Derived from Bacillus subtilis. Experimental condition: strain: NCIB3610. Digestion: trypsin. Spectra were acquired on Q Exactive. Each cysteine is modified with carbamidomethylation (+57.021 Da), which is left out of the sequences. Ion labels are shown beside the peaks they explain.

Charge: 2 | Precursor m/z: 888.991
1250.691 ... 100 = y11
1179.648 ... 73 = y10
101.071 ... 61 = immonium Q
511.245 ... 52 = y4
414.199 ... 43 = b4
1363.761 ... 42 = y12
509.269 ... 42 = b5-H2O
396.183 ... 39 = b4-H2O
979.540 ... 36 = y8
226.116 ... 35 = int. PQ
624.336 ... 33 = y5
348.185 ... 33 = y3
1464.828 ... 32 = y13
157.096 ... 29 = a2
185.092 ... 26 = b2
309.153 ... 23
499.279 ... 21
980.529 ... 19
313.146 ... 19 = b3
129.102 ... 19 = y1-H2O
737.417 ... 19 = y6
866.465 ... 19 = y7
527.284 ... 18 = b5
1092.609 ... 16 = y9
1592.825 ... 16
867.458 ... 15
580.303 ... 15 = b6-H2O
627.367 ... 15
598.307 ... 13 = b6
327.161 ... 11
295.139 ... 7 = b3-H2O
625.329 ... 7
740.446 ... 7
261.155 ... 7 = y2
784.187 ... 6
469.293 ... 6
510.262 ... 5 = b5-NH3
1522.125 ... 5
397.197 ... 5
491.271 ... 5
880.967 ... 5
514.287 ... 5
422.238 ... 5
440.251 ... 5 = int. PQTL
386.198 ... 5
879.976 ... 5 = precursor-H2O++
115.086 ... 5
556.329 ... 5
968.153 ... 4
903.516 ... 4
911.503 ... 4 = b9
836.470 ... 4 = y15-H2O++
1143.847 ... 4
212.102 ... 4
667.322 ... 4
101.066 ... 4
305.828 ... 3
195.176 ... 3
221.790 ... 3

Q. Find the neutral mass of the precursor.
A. 1775.967 Da, calculated as (m/z − 1.00728) × 2.

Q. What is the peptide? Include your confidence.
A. SPQTLASLLELLYSNK (0.99)

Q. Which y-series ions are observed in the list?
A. y2, y3, y4, y5, y6, y7, y8, y9, y10, y11, y12 and y13.